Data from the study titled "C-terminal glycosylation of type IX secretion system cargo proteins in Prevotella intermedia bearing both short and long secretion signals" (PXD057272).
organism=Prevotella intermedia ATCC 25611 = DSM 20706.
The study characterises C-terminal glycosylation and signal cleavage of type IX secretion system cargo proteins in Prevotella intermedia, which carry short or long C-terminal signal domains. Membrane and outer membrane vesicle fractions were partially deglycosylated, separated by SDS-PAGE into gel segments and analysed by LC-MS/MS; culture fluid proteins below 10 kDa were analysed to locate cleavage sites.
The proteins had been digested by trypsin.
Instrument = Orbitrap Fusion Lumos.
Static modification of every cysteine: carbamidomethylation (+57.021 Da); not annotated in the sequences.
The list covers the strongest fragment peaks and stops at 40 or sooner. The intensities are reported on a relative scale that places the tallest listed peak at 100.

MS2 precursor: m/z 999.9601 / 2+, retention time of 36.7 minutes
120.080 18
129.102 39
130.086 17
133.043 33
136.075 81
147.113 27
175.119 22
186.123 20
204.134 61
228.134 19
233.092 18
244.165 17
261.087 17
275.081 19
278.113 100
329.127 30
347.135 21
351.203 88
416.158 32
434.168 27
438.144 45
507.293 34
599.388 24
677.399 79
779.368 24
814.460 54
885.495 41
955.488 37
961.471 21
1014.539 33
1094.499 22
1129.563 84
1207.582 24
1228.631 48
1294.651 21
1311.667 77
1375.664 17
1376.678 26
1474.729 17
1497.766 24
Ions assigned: y1 +K at 147.11 | y2 +G at 204.13 | y3 +F at 351.20 | y5 +GV at 507.29 | y7 +GL at 677.40 | y8 +H at 814.46 | y9 +A at 885.50 | y10 +E at 1014.54 | y11 +D at 1129.56 | y12 +V at 1228.63 | y13 +M(ox) at 1375.66 | y14 +V at 1474.73 | b2 +YN at 278.11 | b3 +C at 438.14 | y1-H2O at 129.10 | y1-NH3 at 130.09 | y2-H2O at 186.12 | y13-CH4SO at 1311.67 | y15-CH4SO at 1497.77 | b2-NH3 at 261.09 | int GLG at 228.13 | int NC at 275.08 | immonium F at 120.08 | immonium C(cam) at 133.04 | immonium Y at 136.08 | y13 13C at 1376.68
Candidate sequences: {"YNCSVM(ox)VDEAHGLGVFGK": 0.99}
Modifications: oxidation on M6
Mass error: +4.1 ppm
Backbone bonds with an ion: 14 of 17
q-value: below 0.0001
Residues whose order the peaks leave open: Y1-N2, G12-L13, G14-V15